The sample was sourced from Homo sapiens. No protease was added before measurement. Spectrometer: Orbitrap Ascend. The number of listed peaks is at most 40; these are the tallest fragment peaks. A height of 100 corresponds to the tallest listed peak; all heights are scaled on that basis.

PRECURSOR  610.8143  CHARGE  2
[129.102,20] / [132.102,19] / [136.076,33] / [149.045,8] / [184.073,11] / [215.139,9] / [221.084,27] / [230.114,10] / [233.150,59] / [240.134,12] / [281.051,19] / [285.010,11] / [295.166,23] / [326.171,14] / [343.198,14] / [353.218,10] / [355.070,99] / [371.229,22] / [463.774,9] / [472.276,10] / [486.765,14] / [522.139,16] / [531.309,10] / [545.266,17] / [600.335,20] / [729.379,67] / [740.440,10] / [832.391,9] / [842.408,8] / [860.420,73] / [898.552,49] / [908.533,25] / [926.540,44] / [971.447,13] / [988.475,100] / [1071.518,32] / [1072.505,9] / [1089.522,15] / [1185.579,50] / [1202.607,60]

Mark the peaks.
{"y1 +L": 132.102, "y2 +T": 233.150, "b3 +KEI": 371.229, "b4 +T": 472.276, "b5 +Q": 600.335, "b6 +E": 729.379, "b7 +M": 860.420, "b8 +Q": 988.475, "b9 +T": 1089.522, "b9++": 545.266, "y2-H2O": 215.139, "y3-H2O": 343.198, "y7-H2O": 832.391, "b2-H2O": 240.134, "b3-H2O": 353.218, "b7-H2O": 842.408, "b8-NH3": 971.447, "b9-H2O": 1071.518, "b9-NH3": 1072.505, "int(TQ)": 230.114}

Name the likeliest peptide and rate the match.
KEITQEMQTL
Chance of being right: 0.99

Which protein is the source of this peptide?
Spatacsin (SPG11, Q96JI7), residues 1706 to 1715.

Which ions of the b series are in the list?
b3, b4, b5, b6, b7, b8 and b9.

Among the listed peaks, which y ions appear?
y1 and y2.

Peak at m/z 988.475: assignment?
Ion: b8. m/z: 988.475. Corresponds to the first 8 residues (KEITQEMQ), charge 1+.